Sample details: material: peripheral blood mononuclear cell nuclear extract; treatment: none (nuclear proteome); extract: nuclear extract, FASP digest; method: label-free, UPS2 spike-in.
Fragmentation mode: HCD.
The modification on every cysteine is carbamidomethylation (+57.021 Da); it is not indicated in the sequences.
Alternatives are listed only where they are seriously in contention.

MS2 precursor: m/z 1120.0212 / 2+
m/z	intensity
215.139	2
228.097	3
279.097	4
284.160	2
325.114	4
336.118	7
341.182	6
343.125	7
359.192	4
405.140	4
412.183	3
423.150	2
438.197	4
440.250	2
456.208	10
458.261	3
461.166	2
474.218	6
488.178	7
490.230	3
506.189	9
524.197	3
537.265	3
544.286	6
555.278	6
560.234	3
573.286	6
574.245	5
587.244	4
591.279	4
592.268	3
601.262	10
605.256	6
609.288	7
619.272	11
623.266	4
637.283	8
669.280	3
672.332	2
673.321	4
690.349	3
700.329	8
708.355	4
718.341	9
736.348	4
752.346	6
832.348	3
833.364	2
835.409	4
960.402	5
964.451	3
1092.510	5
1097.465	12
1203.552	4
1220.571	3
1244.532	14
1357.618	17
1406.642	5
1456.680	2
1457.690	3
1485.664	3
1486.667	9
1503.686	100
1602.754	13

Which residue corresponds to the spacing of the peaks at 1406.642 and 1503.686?
The residue mass of proline (P) is 97.053, which matches the gap of 97.044.

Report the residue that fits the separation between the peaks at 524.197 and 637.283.
Here the gap is 113.086, a match for leucine or isoleucine (L/I) with its residue mass of 113.084.

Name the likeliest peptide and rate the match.
YDGSTIVPGEQGAEYQHFIQ
Confidence in the match: 0.99

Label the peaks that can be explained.
215.139 = int TI, 279.097 = b2, 336.118 = b3, 359.192 = int GSTI, 405.140 = b4-H2O, 412.183 = int PGEQ, 423.150 = b4, 506.189 = b5-H2O, 524.197 = b5, 544.286 = y4, 609.288 = a6, 619.272 = b6-H2O, 637.283 = b6, 708.355 = a7, 718.341 = b7-H2O, 736.348 = b7, 752.346 = y13 2+, 835.409 = y6, 964.451 = y7, 1092.510 = y9, 1203.552 = y10-NH3, 1220.571 = y10, 1406.642 = y12, 1485.664 = y13-H2O, 1486.667 = y13-NH3, 1503.686 = y13, 1602.754 = y14

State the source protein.
Coactosin-like protein (COTL1, Q14019), residues 31 to 50.

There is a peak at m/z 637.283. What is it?
You are looking at b6 at m/z 637.283, which corresponds to the first 6 residues (YDGSTI), charge 1+.

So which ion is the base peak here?
m/z 1503.686 is assigned as y13, that is, the last 13 residues (PGEQGAEYQHFIQ), charge 1+.

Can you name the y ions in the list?
y4, y6, y7, y9, y10, y12, y13 and y14.